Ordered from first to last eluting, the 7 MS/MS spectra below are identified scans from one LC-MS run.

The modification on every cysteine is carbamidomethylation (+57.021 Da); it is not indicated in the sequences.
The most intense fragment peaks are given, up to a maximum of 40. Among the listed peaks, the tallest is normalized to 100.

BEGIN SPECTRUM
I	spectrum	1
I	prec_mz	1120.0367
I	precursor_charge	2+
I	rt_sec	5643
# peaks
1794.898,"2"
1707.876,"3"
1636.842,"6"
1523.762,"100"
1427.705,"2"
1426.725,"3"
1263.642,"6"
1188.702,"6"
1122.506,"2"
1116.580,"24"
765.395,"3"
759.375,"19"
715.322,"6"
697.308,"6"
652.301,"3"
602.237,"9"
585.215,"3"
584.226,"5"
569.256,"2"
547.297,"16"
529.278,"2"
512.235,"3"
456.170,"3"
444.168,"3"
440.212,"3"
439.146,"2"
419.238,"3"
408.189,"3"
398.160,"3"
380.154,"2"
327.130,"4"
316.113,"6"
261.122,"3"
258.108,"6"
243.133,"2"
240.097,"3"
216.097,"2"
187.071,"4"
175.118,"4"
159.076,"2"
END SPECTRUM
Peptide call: GEEQSAIPYFPFIPDQPFR at M+1
How sure: 90%
Elemental formula: C106H148N24O30
Monoisotopic mass: 2237.0793 Da
Precursor neutral mass: 2238.059 Da (M+1 peak)
Peak labels: 159.076 (a2) | 175.118 (y1) | 187.071 (b2) | 216.097 (internal QS) | 240.097 (internal EQ-H2O) | 258.108 (internal EQ) | 261.122 (internal PY) | 316.113 (b3) | 408.189 (internal PYF) | 419.238 (y3) | 444.168 (b4) | 547.297 (y4) | 584.226 (b6-H2O) | 585.215 (b6-NH3) | 602.237 (b6) | 697.308 (b7-H2O) | 715.322 (b7) | 759.375 (y6) | 765.395 (internal PYFPFI) | 1116.580 (y9) | 1122.506 (b10) | 1263.642 (y10) | 1523.762 (y12) | 1636.842 (y13) | 1707.876 (y14) | 1794.898 (y15)

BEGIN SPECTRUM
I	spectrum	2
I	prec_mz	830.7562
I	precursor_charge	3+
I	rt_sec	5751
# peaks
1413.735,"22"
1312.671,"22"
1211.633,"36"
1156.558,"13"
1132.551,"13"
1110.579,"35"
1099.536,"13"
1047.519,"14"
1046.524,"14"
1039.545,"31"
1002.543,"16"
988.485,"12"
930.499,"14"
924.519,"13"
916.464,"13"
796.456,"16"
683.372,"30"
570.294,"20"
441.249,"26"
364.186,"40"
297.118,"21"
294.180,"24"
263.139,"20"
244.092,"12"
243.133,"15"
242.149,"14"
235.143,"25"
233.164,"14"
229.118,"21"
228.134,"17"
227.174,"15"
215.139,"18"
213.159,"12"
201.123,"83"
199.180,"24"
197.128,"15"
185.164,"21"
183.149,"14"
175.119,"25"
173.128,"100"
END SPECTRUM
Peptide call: TVYVGNLNSQTTTADQLLEFFK at M+1
How sure: 90%
Elemental formula: C112H173N27O37
Monoisotopic mass: 2488.2486 Da
Precursor neutral mass: 2489.247 Da (M+1 peak)
Peak labels: 173.128 (a2) | 199.180 (internal LL-CO) | 201.123 (b2) | 215.139 (internal LE-CO) | 227.174 (internal LL) | 228.134 (internal NL) | 235.143 (internal VY-CO) | 242.149 (internal QL) | 243.133 (internal LE) | 244.092 (internal DQ) | 263.139 (internal VY) | 294.180 (y2) | 364.186 (b3) | 441.249 (y3) | 570.294 (y4) | 683.372 (y5) | 796.456 (y6) | 924.519 (y7) | 1039.545 (y8) | 1110.579 (y9) | 1211.633 (y10) | 1312.671 (y11) | 1413.735 (y12)

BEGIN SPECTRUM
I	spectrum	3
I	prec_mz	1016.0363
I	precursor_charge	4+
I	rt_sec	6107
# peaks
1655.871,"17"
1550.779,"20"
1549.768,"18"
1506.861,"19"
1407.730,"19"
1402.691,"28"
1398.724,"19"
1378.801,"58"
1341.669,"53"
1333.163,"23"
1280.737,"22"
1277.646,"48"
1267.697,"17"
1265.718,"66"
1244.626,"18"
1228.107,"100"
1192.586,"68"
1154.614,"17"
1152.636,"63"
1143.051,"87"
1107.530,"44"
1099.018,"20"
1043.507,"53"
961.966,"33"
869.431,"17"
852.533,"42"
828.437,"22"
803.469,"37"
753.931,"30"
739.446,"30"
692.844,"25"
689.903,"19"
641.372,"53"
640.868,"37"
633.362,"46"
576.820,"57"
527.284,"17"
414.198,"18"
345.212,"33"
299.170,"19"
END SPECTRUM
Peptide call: VIQRLEIGQDLIQVAVAQYADTVRPEFYFNTHPTK at M+1
How sure: 90%
Elemental formula: C185H287N49O54
Monoisotopic mass: 4059.1218 Da
Precursor neutral mass: 4060.116 Da (M+1 peak)
Peak labels: 299.170 (internal IGQ) | 345.212 (y3) | 414.198 (internal IGQD) | 576.820 (b10++) | 633.362 (b11++) | 689.903 (b12++) | 739.446 (b6) | 753.931 (b13++) | 803.469 (b14++) | 852.533 (b7) | 961.966 (y16++) | 1043.507 (y17++) | 1099.018 (y18-NH3++) | 1107.530 (y18++) | 1143.051 (y19++) | 1152.636 (b10) | 1192.586 (y20++) | 1228.107 (y21++) | 1265.718 (b11) | 1277.646 (y22++) | 1333.163 (y23-NH3++) | 1341.669 (y23++) | 1378.801 (b12) | 1506.861 (b13)

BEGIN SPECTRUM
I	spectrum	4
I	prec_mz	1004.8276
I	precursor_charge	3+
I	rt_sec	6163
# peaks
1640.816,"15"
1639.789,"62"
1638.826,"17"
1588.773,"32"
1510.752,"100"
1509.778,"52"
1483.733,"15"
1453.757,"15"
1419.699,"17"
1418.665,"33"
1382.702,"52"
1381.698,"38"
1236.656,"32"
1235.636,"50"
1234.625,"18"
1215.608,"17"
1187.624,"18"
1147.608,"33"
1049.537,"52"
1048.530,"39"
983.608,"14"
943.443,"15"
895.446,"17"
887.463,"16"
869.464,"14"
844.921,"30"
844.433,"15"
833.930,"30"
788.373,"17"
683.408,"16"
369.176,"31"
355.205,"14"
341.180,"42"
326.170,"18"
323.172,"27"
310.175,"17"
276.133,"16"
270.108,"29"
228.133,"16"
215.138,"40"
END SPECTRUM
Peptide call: (+43.01)-DIMAEIYKNGPVEGAFSVYSDFLLYK
How sure: 90%
Elemental formula: C140H206N30O42S
Monoisotopic mass: 3011.4627 Da
Precursor neutral mass: 3011.461 Da
Peak labels: 276.133 (internal GAF) | 310.175 (y2) | 326.170 (internal PVE) | 683.408 (y5) | 1048.530 (y8) | 1147.608 (y9) | 1234.625 (y10) | 1381.698 (y11) | 1382.702 (y11 isotope) | 1509.778 (y13) | 1638.826 (y14)

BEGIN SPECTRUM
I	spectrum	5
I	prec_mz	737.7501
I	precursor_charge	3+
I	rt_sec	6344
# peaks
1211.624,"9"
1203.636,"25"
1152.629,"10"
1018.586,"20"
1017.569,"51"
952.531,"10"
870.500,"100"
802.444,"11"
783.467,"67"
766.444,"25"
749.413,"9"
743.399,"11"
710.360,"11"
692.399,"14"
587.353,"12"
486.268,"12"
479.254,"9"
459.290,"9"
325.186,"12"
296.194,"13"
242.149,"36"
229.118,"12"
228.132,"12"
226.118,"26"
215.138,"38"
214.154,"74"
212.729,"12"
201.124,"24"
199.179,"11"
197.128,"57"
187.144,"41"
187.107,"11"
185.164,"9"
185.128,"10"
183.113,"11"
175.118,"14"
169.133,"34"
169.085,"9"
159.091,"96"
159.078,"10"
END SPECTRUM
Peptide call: QIPVVGSVLNWFSPVQALQK at M+1
How sure: 90%
Elemental formula: C104H164N26O27
Monoisotopic mass: 2209.2259 Da
Precursor neutral mass: 2210.228 Da (M+1 peak)
Peak labels: 159.091 (imm(W)) | 169.133 (internal PV-CO) | 185.128 (internal AL) | 187.107 (internal SV) | 197.128 (internal PV) | 214.154 (a2) | 228.132 (internal LN) | 242.149 (b2) | 296.194 (internal PVV) | 325.186 (internal PVQ) | 459.290 (y4) | 587.353 (y5) | 766.444 (y7-NH3) | 783.467 (y7) | 870.500 (y8) | 1017.569 (y9) | 1203.636 (y10)

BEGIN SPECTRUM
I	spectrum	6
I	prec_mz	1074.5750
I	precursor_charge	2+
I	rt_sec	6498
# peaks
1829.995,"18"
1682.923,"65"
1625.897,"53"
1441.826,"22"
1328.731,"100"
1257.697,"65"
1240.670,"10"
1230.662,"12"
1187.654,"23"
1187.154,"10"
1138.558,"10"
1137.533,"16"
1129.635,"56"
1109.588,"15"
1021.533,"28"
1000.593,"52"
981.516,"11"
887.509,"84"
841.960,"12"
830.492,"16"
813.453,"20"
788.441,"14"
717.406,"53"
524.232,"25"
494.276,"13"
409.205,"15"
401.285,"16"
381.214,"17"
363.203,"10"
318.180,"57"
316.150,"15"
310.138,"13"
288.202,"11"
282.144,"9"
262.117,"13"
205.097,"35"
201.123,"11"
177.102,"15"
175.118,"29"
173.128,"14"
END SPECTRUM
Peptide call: GFLFGPSLAQELGLGCVLIR at M+1
How sure: 90%
Elemental formula: C99H159N25O26S
Monoisotopic mass: 2146.1609 Da
Precursor neutral mass: 2147.135 Da (M+1 peak)
Peak labels: 173.128 (internal SL-CO) | 175.118 (y1) | 177.102 (a2) | 201.123 (internal SL) | 205.097 (b2) | 288.202 (y2) | 318.180 (b3) | 401.285 (y3) | 717.406 (y6) | 813.453 (y15++) | 830.492 (y7) | 841.960 (y16++) | 887.509 (y8) | 1000.593 (y9) | 1129.635 (y10) | 1240.670 (y11-NH3) | 1257.697 (y11) | 1328.731 (y12) | 1441.826 (y13) | 1625.897 (y15) | 1682.923 (y16) | 1829.995 (y17)

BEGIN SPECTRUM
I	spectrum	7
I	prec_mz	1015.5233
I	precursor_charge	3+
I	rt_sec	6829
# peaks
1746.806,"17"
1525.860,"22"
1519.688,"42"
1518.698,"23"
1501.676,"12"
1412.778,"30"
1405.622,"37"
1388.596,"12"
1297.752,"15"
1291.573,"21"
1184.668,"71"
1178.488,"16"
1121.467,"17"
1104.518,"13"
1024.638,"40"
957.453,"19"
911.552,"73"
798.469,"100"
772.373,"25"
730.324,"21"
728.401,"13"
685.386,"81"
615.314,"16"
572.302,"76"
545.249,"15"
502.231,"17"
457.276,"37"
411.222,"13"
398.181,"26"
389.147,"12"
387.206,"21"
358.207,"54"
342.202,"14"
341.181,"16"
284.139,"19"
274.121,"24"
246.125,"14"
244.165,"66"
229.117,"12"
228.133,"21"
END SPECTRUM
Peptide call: NIPWNFGQFEDGILDICLILLDVNPK at M+1
How sure: 90%
Elemental formula: C141H215N33O40S
Monoisotopic mass: 3042.5525 Da
Precursor neutral mass: 3043.548 Da (M+1 peak)
Peak labels: 228.133 (b2) | 229.117 (internal LD) | 244.165 (y2) | 246.125 (internal IC-CO) | 274.121 (internal IC) | 284.139 (internal PW) | 341.181 (y3-NH3) | 342.202 (internal ILD) | 358.207 (y3) | 387.206 (internal ICL) | 389.147 (internal DIC) | 398.181 (internal PWN) | 457.276 (y4) | 502.231 (internal LDIC) | 545.249 (internal PWNF) | 572.302 (y5) | 685.386 (y6) | 730.324 (internal PWNFGQ) | 772.373 (b6) | 798.469 (y7) | 911.552 (y8) | 957.453 (b8) | 1024.638 (y9) | 1104.518 (b9) | 1184.668 (y10) | 1297.752 (y11) | 1388.596 (b12-NH3) | 1405.622 (b12) | 1412.778 (y12) | 1501.676 (b13-NH3) | 1518.698 (b13) | 1525.860 (y13) | 1746.806 (b15)

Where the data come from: The sample was taken from Homo sapiens. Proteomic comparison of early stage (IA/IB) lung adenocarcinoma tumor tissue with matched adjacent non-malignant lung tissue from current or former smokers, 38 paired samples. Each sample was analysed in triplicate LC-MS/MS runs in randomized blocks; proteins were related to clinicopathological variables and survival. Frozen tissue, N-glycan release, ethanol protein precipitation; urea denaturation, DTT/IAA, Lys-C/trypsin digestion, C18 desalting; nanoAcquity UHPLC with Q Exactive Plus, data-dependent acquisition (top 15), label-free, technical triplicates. Sample details: material: lung tissue; clinical group: lung adenocarcinoma tumor; method: nanoLC-MS/MS, Q Exactive Plus, data-dependent, label-free. Enzyme: trypsin. How were the ions fragmented? By HCD.